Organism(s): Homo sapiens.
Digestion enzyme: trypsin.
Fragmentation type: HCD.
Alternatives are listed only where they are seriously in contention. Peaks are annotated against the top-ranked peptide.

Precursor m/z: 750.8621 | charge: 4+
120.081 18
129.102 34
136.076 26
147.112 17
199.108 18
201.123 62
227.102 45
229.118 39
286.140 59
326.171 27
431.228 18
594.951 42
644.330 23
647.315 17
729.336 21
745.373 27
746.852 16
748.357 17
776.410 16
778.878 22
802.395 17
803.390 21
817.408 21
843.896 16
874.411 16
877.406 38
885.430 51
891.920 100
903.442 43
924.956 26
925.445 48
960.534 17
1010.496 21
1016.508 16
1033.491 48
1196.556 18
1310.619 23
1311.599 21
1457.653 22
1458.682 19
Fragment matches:
147.112,y1 +K
647.315,y5
748.357,y6 +T
877.406,y7 +E
1033.491,y9 +GV
1196.556,y10 +Y
1310.619,y11 +N
1457.653,y12 +F
729.336,y12(2+)
778.878,y13(2+) +V
891.920,y15(2+) +PE
594.951,y15(3+)
644.330,b6
745.373,b7 +T
802.395,b8 +G
903.442,b9 +T
1016.508,b10 +L
129.102,y1-H2O
885.430,b9-H2O
199.108,int(PE-CO)
201.123,int(LS)
227.102,int(PE)
229.118,int(DI)
286.140,int(GVE)
326.171,int(PEV)
120.081,Imm-F
136.076,Imm-Y
Matches:
1) ATDKDITGTLSNPEVFNYGVETHEAYK selected as M+1 - high, 85%
Modified residues: none
Chemical formula: C132H199N33O47
Matched intensity: 76%
Backbone bonds with an ion: 15 of 26
Taxon: Homo sapiens
Neutral mass: 2999.419 Da (M+1 peak)
Order not fixed by the main ion series: A1-I6, S11-N12, P13-E14, G19-V20, H23-Y26